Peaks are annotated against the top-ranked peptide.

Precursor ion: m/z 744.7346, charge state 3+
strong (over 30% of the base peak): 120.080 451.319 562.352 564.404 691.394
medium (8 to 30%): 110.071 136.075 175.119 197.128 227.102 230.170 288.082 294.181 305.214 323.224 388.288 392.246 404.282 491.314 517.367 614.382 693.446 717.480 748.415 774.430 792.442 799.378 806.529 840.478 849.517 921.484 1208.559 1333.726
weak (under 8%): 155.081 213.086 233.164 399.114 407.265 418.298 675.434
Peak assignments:
451.32  y1 +K[+304.2071]
564.40  y2 +L
693.45  y3 +E
806.53  y4 +L
392.25  b1 +[+304.2071]-S
491.31  b2 +V
562.35  b3 +A
691.39  b4 +E
792.44  b5 +T
921.48  b6 +E
1208.56  b9 +N[+0.9840]GD
675.43  y3-18
774.43  b5-18
288.08  internal-N[+0.9840]GD
120.08  F immonium
305.21  intact tag
Top hit: [+304.2071]-SVAETEN[+0.9840]GDAFLELK[+304.2071] (confidence 0.95)
PTMs: a TMTpro tag on the N-terminus, deamidation on N7 and a TMTpro tag on K15 | Formula: C86[13C]14H160N18[15N]4O34 | Cleavages seen: 11 of 14 | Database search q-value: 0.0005 | Organism: Mus musculus

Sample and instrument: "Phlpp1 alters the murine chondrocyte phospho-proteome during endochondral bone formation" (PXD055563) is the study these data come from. Species: Mus musculus. Sample conditions: material: chondrocytes; extract: total protein (unenriched); fraction: 05. Peptides were produced with trypsin as the protease. What were the spectra measured on? Orbitrap Fusion Lumos.